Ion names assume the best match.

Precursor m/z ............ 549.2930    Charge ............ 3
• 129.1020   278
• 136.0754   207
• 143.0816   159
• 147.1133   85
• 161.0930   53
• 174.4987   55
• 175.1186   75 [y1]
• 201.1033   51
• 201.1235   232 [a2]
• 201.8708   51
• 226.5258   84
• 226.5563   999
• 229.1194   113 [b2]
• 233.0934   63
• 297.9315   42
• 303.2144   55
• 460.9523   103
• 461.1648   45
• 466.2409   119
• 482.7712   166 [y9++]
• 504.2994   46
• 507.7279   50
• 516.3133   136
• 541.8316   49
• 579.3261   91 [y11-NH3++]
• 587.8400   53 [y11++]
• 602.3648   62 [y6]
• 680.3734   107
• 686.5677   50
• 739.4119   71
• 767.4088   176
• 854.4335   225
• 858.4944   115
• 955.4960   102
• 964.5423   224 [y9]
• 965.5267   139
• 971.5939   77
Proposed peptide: VEENPLPQHVASVAR
Chance of being right: 0.90
Calculated monoisotopic mass: 1644.8584 Da; Explained intensity: 21%; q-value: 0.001; Precursor neutral mass: 1644.857 Da
Further peaks fit a co-eluting peptide: AATSSTLSFGR (2+), giving b2 143.0816, y4 466.2409, y6 680.3734, y7 767.4088, y8 854.4335

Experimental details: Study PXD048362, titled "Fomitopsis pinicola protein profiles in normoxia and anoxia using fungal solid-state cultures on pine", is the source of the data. The biological source of the sample is Fomitopsis pinicola. The protein sample was treated with trypsin for digestion. Data acquired on Orbitrap Exploris 480.